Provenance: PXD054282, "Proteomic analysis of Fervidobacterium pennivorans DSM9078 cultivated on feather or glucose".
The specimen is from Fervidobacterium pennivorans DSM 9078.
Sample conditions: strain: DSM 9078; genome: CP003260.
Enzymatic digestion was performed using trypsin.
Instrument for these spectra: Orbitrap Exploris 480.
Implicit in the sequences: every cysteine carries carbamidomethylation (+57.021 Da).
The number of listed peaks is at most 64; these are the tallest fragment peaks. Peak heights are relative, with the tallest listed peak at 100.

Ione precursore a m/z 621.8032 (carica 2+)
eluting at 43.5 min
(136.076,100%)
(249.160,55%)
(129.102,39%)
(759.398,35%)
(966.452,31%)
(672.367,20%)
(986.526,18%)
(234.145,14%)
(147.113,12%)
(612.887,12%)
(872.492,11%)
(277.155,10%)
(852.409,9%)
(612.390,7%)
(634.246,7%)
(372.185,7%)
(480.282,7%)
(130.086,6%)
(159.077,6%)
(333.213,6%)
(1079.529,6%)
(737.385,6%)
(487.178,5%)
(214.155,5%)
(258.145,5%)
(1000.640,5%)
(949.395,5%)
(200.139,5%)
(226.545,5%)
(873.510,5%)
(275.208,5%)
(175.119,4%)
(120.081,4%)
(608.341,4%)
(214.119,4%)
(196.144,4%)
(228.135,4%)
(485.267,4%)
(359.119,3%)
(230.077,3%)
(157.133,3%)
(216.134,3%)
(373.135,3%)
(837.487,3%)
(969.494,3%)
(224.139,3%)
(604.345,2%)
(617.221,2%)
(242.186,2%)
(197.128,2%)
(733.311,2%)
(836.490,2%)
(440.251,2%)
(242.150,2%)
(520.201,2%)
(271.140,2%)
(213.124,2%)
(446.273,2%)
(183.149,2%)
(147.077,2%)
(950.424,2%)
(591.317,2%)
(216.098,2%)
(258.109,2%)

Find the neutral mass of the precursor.
(m/z − 1.00728) × 2 = 1241.592 Da.

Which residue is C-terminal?
K = lysine.

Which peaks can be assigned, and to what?
y1 (147.113), y2 (234.145), y3 (333.213), y4 (480.282), y5 (608.341), y6 (737.385), y7 (852.409), y8 (966.452), y9 (1079.529), b2 (277.155), y1-H2O (129.102), y1-NH3 (130.086), y2-H2O (216.134), y5-NH3 (591.317), a2 (249.160), internal LN-CO (200.139), internal LN (228.135), internal ND (230.077), internal EQ (258.109), internal NDE (359.119), internal DEQ (373.135), internal NDEQ (487.178), internal DEQF (520.201), imm(F) (120.081), imm(Y) (136.076)

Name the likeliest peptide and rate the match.
YLNDEQFVSK
Posterior probability: 0.99
Probable co-eluting peptide: TGVNISPETVAR, 2+, precursor 622.34. Ions: b2 (159.077), y1 (175.119), b3 (258.145), b4 (372.185), y4 (446.273), y6 (672.367), y7 (759.398), y9 (986.526)